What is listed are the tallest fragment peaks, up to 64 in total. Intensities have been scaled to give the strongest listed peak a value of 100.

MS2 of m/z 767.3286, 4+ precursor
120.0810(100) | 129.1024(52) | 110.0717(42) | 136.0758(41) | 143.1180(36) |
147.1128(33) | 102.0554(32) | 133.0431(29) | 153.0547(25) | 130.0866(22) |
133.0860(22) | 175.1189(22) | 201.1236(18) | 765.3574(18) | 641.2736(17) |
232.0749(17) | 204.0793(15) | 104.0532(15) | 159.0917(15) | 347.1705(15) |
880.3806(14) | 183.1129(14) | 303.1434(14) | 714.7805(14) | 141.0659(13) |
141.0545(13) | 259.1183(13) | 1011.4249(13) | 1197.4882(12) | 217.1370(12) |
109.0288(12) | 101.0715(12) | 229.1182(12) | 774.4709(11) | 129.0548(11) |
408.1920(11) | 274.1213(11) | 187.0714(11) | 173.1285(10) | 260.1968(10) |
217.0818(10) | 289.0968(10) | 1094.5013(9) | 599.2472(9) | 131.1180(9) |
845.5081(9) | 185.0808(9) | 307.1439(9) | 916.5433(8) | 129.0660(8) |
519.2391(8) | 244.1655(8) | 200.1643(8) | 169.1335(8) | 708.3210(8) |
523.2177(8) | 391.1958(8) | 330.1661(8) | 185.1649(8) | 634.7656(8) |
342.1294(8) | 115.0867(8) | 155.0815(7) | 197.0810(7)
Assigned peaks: 147.1128: y1, 307.1439: y2, 408.1920: y3, 523.2177: y4, 765.3574: y7, 880.3806: y8, 1011.4249: y9, 1197.4882: y11, 599.2472: y11++, 634.7656: y12++, 714.7805: y13++, 641.2736: b11++, 129.1024: y1-H2O, 130.0866: y1-NH3, 289.0968: internal-C[+57.0215]AG, 330.1661: internal-EVT, 102.0554: Imm-E, 104.0532: Imm-M, 110.0717: Imm-H, 133.0431: Imm-C(cam)
Proposed sequence: C[+39.9949]VEAHKEEVTDLMLC[+57.0215]AGEMDGGKDTC[+57.0215]K
Match confidence: doubtful
Other possibilities: -
Neutral mass: 3065.285 Da

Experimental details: The material is from Rattus norvegicus. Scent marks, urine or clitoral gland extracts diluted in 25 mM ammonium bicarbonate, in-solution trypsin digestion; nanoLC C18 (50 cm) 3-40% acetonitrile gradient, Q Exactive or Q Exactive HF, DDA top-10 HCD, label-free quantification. Peptides were generated by digestion with trypsin.